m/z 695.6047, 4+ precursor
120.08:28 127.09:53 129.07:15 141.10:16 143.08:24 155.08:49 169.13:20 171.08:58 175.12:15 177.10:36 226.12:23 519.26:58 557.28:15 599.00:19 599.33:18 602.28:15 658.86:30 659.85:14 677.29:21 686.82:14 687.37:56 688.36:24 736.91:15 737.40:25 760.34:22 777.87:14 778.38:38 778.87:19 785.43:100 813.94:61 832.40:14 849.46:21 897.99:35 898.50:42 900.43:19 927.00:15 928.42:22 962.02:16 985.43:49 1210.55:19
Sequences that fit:
- SGDRGETGPAGPAGPVGPVGARGPAGPQGPR - probable
PTMs: none | Precursor mass error: -0.5 ppm | Cleavages seen: 10 of 30 | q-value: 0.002 | Protein match: Collagen alpha-1(I) chain (COL1A1, P02452) | Precursor neutral mass: 2778.390 Da
Ion assignments: 175.12 = y1, 226.12 = int. GPA, 599.00 = y20+++, 658.86 = y14++, 687.37 = y15++, 736.91 = y16++, 785.43 = y17++, 813.94 = y18++, 849.46 = y19++, 897.99 = y20++, 928.42 = b10, 962.02 = y22++, 985.43 = b11, 1210.55 = b14

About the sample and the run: The sample was obtained from Homo sapiens. Recorded for this sample: material: intervertebral disc; clinical group: degenerative disc disease. The protease here was trypsin. The fragmentation method was HCD, and the measurements were made on Q Exactive HF.